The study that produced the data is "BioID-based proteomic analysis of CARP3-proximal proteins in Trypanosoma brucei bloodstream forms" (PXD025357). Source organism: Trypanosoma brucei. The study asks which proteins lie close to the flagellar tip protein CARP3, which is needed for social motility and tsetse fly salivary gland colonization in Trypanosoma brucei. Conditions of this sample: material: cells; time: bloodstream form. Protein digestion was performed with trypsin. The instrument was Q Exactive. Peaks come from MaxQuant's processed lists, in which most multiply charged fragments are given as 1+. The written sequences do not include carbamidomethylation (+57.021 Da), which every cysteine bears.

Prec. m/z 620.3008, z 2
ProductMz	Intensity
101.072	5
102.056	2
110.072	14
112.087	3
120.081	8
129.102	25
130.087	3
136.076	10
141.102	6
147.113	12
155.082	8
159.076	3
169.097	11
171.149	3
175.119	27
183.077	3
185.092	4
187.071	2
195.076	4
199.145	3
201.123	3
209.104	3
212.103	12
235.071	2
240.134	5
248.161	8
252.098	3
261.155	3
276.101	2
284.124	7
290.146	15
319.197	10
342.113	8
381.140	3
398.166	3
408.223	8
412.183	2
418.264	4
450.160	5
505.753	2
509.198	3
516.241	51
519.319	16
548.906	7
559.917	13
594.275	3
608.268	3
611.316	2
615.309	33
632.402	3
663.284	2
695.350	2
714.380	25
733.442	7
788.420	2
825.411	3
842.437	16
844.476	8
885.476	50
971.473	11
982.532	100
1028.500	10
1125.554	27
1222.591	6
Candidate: NPGEQVVPEDR (confidence 99%)
Modifications: none
Elemental formula: C51H82N16O20
Share of listed intensity explained: 41%
Bond coverage: 9 of 10
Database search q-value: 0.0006
Protein: Coiled-coil domain-containing protein (Tb11.02.1910, Q385Y1)
Residues: 224-234
Precursor neutral mass: 1238.587 Da
Order taken from the database: P8-E9
What each peak is: immonium Q 101.072; immonium E 102.056; immonium R-NH3 112.087; y1 175.119; b2-NH3 195.076; b2 212.103; b3-NH3 252.098; internal PGE 284.124; y2 290.146; b4-NH3 381.140; b4 398.166; internal PGEQ 412.183; y9-H2O 2+ 505.753; b5-NH3 509.198; y4 516.241; b6-NH3 608.268; y5 615.309; y6 714.380; y7-NH3 825.411; y7 842.437; y8 971.473; y9 1028.500; y10 1125.554